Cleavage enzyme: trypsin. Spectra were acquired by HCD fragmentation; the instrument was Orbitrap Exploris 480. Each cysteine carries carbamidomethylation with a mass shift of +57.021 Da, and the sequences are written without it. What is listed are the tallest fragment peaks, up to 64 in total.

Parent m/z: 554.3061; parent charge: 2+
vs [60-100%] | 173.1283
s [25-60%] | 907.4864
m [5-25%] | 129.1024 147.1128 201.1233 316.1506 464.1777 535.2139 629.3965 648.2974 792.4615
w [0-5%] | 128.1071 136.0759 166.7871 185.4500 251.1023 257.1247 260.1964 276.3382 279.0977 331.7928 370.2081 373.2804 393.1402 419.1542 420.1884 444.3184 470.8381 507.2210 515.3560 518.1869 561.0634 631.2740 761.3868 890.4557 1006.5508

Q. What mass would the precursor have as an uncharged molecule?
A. 1106.598 Da [(m/z − 1.00728) × 2].

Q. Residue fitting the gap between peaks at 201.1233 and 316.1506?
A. Measured gap 115.0273 versus residue mass 115.0269: a match to aspartate (D).

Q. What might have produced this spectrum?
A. {"TVDYNAAIIK": "99%"}

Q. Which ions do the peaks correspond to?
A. a2+ = 173.1283, y8+ = 907.4864, b2+ = 201.1233, internal-DYNA = 464.1777, y6+ = 629.3965, y7+ = 792.4615, y1+ = 147.1128, b3+ = 316.1506, y1-H2O+ = 129.1024, y4+ = 444.3184, y2+ = 260.1964, imm Y = 136.0759, internal-DYN = 393.1402, y3+ = 373.2804, internal-DY-CO = 251.1023, internal-NAA = 257.1247, internal-NAAI = 370.2081, y5+ = 515.3560, internal-YNAA = 420.1884, internal-DY = 279.0977, y8-NH3+ = 890.4557, y9+ = 1006.5508

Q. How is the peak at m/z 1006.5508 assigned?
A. What appears at m/z 1006.5508 is y9+, namely the last 9 residues (VDYNAAIIK), charge 1+.

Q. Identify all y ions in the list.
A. y1, y2, y3, y4, y5, y6, y7, y8 and y9.

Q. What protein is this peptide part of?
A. Pre-mRNA 3' end processing protein WDR33-like isoform X1 (LOC113492866, A0A7E5VDM2), residues 80 to 89.

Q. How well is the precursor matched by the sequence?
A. Referenced to the computed m/z of 554.3059, the error is +0.4 ppm.